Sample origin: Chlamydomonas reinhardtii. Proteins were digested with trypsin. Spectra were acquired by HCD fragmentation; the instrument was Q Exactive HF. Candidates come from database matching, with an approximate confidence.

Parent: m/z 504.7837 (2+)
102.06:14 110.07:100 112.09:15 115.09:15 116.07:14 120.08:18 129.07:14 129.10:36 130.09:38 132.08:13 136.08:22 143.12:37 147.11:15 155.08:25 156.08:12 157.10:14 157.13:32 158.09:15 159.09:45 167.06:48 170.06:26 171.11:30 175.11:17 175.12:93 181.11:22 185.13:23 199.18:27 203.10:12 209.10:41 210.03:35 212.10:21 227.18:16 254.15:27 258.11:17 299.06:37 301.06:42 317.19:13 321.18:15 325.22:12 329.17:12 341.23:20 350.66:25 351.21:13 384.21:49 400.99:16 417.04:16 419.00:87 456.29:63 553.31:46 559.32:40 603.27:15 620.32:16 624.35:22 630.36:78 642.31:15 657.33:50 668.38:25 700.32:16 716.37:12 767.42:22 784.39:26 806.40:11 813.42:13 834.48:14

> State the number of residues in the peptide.
Residues: 10.

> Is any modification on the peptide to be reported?
None.

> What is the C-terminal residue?
That is arginine (R).

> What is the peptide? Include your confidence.
GLAHALEAAR
ID confidence: 99%
Competing matches: -

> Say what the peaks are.
175.12: y1; 317.19: y3; 559.32: y5; 630.36: y6; 767.42: y7; 384.21: y7 2+; 171.11: b2; 158.09: y1-NH3; 143.12: a2; 102.06: Imm-E; 110.07: Imm-H; 112.09: Imm-R-NH3
Apparently also in the isolation window: LARPDAPLR/2 at m/z 504.80, with 185.13: b2; 341.23: b3; 456.29: y4; 553.31: b5; 624.35: b6; 668.38: y6; 834.48: b8